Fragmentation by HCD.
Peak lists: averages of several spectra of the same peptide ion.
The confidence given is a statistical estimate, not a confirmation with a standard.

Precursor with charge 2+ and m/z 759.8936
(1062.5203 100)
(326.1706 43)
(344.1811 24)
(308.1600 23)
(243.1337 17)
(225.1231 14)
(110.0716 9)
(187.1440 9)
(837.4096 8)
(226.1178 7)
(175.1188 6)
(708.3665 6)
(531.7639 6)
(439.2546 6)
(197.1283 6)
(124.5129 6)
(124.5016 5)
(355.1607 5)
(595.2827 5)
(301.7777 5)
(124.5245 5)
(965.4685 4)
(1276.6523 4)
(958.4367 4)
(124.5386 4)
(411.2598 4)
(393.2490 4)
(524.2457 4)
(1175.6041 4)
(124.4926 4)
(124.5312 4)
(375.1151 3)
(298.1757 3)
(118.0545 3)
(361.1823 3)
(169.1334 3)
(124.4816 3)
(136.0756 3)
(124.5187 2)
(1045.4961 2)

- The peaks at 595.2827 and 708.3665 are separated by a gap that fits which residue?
  The observed gap, 113.0838, agrees with the residue mass of leucine or isoleucine (L/I), 113.0841.

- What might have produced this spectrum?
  {"ELTIPQELAYGER": 0.99}

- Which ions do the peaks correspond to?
  imm. Y (136.0756), y1 (175.1188), b2-H2O (225.1231), PQ internal (226.1178), b2 (243.1337), b3-H2O (326.1706), b3 (344.1811), PQE internal (355.1607), y3 (361.1823), b4-H2O (439.2546), y4 (524.2457), y9 2+ (531.7639), y5 (595.2827), y6 (708.3665), y7 (837.4096), y8 (965.4685), y9-NH3 (1045.4961), y9 (1062.5203), y10 (1175.6041), y11 (1276.6523)

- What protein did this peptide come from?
  FKBP-type 22 kDa peptidyl-prolyl cis-trans isomerase (fklB, P0A9L3), residues 172 to 184.

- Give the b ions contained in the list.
  b2 and b3.